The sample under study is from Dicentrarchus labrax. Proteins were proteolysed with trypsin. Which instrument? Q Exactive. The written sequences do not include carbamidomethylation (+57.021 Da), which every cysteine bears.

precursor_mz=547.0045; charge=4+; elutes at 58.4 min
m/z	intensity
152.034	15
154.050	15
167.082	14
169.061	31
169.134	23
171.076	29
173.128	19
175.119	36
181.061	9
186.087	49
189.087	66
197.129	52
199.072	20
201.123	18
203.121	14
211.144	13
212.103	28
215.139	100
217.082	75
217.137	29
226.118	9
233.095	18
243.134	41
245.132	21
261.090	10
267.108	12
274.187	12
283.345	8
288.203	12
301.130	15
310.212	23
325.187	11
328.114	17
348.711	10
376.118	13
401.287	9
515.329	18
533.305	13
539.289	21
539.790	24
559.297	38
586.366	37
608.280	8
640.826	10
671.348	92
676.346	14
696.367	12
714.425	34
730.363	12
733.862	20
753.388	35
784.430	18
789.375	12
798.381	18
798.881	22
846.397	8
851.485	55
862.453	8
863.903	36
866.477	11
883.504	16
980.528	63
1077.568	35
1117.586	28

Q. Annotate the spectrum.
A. [(175.119, "y1"), (288.203, "y2"), (401.287, "y3"), (515.329, "y4"), (586.366, "y5"), (714.425, "y6"), (851.485, "y7"), (980.528, "y8"), (1117.586, "y9"), (559.297, "y9++"), (640.826, "y10++"), (676.346, "y11++"), (733.862, "y12++"), (798.381, "y13++"), (863.903, "y14++"), (243.134, "b2"), (789.375, "y13-H2O++"), (215.139, "a2"), (376.118, "int MED"), (798.881, "y13++ isotope")]

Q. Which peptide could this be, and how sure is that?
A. LESEMEDAYHEHQANLLR
ID confidence: firm
Likely interfering peptide: GQMLMPNIGYGSNKK (3+, m/z 546.61): b2 186.087, y5 533.305, y6 696.367, y7 753.388, y8 866.477, y10 1077.568